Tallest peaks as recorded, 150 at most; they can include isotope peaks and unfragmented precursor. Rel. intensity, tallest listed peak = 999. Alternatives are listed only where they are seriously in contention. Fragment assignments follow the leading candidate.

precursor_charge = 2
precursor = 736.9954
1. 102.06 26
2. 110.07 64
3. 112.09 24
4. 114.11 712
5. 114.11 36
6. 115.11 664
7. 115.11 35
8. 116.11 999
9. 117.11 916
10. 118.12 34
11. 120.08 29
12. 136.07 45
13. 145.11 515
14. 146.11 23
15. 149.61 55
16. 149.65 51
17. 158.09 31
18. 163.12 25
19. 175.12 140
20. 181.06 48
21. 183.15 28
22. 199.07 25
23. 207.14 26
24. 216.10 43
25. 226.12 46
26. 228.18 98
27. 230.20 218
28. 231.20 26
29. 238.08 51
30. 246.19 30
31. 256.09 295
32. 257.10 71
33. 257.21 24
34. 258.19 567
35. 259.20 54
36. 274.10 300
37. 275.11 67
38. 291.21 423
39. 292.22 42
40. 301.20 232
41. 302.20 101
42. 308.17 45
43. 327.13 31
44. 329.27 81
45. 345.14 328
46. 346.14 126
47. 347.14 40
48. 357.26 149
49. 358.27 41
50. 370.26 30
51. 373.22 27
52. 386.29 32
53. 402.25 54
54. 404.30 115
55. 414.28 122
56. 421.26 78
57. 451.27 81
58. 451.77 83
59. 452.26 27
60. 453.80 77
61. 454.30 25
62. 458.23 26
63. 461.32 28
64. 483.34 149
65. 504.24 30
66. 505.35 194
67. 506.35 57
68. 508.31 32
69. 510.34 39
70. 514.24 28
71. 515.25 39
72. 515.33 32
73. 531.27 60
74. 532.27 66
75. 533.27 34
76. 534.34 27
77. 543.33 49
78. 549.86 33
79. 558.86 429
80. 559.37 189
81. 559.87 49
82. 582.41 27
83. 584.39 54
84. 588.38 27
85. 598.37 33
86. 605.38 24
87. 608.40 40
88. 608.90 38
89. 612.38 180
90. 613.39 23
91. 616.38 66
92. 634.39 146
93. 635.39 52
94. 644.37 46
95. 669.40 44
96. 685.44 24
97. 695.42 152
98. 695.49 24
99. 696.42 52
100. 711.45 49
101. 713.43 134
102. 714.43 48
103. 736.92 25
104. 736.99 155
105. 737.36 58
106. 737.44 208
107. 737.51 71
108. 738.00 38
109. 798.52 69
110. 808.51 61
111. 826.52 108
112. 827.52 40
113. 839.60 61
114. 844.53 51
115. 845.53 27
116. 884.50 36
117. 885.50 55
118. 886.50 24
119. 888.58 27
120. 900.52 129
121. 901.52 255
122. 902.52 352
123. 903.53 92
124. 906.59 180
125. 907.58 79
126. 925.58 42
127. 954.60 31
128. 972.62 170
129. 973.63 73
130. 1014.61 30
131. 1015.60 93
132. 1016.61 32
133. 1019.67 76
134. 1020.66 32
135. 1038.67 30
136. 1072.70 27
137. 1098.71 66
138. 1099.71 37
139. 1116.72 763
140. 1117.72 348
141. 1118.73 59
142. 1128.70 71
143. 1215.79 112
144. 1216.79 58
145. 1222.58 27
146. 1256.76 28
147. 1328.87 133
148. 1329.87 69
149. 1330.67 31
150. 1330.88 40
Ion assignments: [(102.06, "imm(E)"), (114.11, "reporter"), (114.11, "reporter"), (115.11, "reporter"), (115.11, "reporter"), (116.11, "reporter"), (117.11, "reporter"), (118.12, "reporter isotope"), (145.11, "whole tag"), (146.11, "whole tag isotope"), (230.20, "a1"), (231.20, "a1 isotope"), (258.19, "b1"), (259.20, "b1 isotope"), (291.21, "y1"), (292.22, "y1 isotope"), (329.27, "a2"), (357.26, "b2"), (358.27, "b2 isotope"), (386.29, "y2-H2O"), (404.30, "y2"), (453.80, "y5++"), (454.30, "y5++ isotope"), (483.34, "internal-PLK[iTRAQ4plex]"), (505.35, "y3"), (506.35, "y3 isotope"), (510.34, "y6++"), (515.33, "internal-LK[iTRAQ4plex]E"), (549.86, "y7-H2O++"), (558.86, "y7++"), (559.37, "y7++ isotope"), (559.87, "y7++ 2nd isotope"), (582.41, "internal-VPLK[iTRAQ4plex]"), (608.40, "y8++"), (608.90, "y8++ isotope"), (612.38, "internal-PLK[iTRAQ4plex]E"), (613.39, "internal-PLK[iTRAQ4plex]E isotope"), (616.38, "y4-H2O"), (634.39, "y4"), (635.39, "y4 isotope"), (713.43, "internal-PLK[iTRAQ4plex]ET"), (714.43, "internal-PLK[iTRAQ4plex]ET isotope"), (736.99, "precursor++"), (826.52, "internal-PLK[iTRAQ4plex]ETI"), (827.52, "internal-PLK[iTRAQ4plex]ETI isotope"), (839.60, "b5"), (888.58, "y5-H2O"), (906.59, "y5"), (1019.67, "y6"), (1098.71, "y7-H2O"), (1099.71, "y7-H2O isotope"), (1116.72, "y7"), (1117.72, "y7 isotope"), (1118.73, "y7 2nd isotope"), (1215.79, "y8"), (1216.79, "y8 isotope")]
ID: [iTRAQ4plex]-LVPLK[iTRAQ4plex]ETIK[iTRAQ4plex] 99%
Modifications: an iTRAQ 4-plex tag on the N-terminus, an iTRAQ 4-plex tag on K5 and an iTRAQ 4-plex tag on K9 | Monoisotopic mass: 1471.9703 Da | Intensity explained: 60% | Organism: Mus musculus

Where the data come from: Organism: Mus musculus. Protein digestion was performed with trypsin. The instrument used was Q Exactive.